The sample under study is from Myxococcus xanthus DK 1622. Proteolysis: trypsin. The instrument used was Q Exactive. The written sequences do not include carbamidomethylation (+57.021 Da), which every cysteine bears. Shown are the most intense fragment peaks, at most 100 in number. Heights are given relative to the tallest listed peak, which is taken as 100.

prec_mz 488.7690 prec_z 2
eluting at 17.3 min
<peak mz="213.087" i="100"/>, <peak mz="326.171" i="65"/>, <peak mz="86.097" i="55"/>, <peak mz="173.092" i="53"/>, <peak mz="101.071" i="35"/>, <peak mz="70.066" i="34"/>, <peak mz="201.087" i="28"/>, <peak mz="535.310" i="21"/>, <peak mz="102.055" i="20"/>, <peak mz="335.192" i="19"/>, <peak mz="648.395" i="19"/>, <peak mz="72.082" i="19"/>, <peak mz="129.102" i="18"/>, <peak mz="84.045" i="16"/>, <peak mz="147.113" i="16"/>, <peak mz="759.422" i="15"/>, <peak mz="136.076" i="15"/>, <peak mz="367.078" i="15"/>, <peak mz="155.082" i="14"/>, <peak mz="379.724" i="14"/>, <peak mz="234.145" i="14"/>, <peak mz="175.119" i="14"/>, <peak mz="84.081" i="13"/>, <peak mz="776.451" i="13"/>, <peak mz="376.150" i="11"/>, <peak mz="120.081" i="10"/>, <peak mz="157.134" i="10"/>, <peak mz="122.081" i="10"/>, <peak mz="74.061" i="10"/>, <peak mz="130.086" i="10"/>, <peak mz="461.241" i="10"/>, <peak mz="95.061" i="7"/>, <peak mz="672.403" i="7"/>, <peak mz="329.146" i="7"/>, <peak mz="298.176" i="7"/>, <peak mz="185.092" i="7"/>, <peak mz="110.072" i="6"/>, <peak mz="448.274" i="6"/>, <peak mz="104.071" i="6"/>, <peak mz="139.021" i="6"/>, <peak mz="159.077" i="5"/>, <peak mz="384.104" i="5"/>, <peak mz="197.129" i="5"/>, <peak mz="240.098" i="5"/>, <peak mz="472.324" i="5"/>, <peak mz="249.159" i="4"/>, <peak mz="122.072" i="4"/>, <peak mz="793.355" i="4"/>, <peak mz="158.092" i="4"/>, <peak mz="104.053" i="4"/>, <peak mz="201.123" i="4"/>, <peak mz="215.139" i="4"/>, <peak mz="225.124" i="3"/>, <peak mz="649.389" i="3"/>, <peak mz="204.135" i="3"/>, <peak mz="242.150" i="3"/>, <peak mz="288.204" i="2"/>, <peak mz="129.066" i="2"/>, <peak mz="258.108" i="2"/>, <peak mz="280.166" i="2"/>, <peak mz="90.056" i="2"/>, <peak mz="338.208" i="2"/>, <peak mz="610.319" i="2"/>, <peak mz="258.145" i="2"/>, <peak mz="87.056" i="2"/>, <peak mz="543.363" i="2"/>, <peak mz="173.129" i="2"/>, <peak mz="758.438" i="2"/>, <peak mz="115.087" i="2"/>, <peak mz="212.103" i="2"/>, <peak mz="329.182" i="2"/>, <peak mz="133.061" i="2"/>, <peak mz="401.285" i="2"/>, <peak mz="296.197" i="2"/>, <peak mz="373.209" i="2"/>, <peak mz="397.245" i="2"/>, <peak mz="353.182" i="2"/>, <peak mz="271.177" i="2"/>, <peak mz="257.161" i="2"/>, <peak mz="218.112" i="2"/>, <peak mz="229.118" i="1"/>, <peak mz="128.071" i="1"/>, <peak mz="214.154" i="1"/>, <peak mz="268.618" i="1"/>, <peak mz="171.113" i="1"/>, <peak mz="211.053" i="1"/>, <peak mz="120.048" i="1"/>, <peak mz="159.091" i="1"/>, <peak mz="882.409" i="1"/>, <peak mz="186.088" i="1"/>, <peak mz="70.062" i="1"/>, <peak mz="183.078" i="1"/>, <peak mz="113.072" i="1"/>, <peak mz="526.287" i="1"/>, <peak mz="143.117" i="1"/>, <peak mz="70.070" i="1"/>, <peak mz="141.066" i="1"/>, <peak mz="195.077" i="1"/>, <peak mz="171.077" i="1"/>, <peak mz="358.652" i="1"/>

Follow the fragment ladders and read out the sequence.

The precursor at m/z 488.7690 with charge 2+ has a neutral mass of 975.523 Da.

Here is the y series, read from the C-terminus and starting from water plus a proton (19.018):
y1 147.113: +128.095 = K
y2 234.145: +87.032 = S
y3 335.192: +101.047 = T
y4 448.274: +113.082 = L/I
y5 535.310: +87.036 = S
y6 648.395: +113.085 = L/I
y7 776.451: +128.056 = Q
What remains between the final y ion and the whole peptide (MH+)? 200.08 = tentatively A + E, order unknown

The b-ion series, read from the N-terminus, with a start of 1.007 (one proton):
b2 201.087: +200.080 = tentatively A + E, order unknown
b3 329.146: +128.059 = Q

Sequence with mass gaps: (200.080 Da)QLSLTSK. L is written for L/I.

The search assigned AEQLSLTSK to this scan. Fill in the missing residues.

The gap of 200.080 is AE, calculated 200.080.
Whole peptide: calculated 975.524 Da, measured 975.523.

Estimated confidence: confident
Assigned peaks:
- immonium L/I, 86.10
- a2+, 173.09
- immonium Q, 101.07
- b2+, 201.09
- y5+, 535.31
- immonium E, 102.06
- y3+, 335.19
- y6+, 648.40
- y1-H2O+, 129.10
- immonium E-H2O, 84.05
- y1+, 147.11
- y7-NH3+, 759.42
- y7-H2O++, 379.72
- y2+, 234.15
- immonium K-NH3, 84.08
- y7+, 776.45
- immonium T, 74.06
- y1-NH3+, 130.09
- b3+, 329.15
- y4+, 448.27
- y7-H2O+, 758.44
- int(QLS), 329.18
- b2-H2O+, 183.08